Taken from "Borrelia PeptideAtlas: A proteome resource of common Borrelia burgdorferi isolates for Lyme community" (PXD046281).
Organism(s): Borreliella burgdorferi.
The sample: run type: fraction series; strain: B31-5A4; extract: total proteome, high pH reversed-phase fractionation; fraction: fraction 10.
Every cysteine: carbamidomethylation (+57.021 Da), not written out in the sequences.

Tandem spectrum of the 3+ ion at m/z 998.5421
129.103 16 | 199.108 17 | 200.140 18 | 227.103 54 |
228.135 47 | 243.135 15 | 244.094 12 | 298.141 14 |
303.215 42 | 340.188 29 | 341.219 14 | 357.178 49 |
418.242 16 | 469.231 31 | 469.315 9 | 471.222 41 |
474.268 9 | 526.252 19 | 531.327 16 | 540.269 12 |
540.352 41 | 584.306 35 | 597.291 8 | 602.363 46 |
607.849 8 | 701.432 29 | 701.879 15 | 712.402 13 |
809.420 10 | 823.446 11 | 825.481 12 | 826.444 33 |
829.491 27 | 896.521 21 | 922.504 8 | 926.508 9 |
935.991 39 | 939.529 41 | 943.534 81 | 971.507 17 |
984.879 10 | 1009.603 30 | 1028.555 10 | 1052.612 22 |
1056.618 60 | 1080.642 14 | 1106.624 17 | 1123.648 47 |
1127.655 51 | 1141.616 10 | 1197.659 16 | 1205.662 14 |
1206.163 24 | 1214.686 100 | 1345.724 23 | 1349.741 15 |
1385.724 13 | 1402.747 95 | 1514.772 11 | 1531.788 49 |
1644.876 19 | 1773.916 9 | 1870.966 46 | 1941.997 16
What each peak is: 303.215 y2+ | 418.242 y3+ | 531.327 y4+ | 602.363 y5+ | 701.432 y6+ | 829.491 y7+ | 943.534 y8+ | 1056.618 y9+ | 1127.655 y10+ | 1214.686 y11+ | 607.849 y11++ | 1345.724 y12+ | 1402.747 y13+ | 701.879 y13++ | 1531.788 y14+ | 1644.876 y15+ | 1773.916 y16+ | 1870.966 y17+ | 935.991 y17++ | 1941.997 y18+ | 971.507 y18++ | 1141.616 y21++ | 1205.662 y22++ | 1052.612 b9+ | 1123.648 b10+ | 1349.741 b12+ | 129.103 y1-H2O+ | 926.508 y8-NH3+ | 1197.659 y11-NH3+ | 1385.724 y13-NH3+ | 1514.772 y14-NH3+ | 1106.624 b10-NH3+ | 199.108 int(PE-CO) | 200.140 int(NI-CO) | 227.103 int(PE) | 228.135 int(NI) | 243.135 int(IE) | 298.141 int(APE) | 340.188 int(PEL) | 341.219 int(NII) | 469.231 int(PELE) | 469.315 int(IKNI) | 526.252 int(PELEG) | 1206.163 y22++ isotope
Peptide matches:
1. (ac)-AIEN(deam)IKNIIAPELEGMSALNQVAIDRK (0.99)
Molecular formula: C130H221N35O43S; Monoisotopic mass: 2992.5903 Da; Share of listed intensity explained: 75%; Measured neutral mass: 2992.604 Da; Order not fixed by the main ion series: A1-I5, N7-I9, R26-K27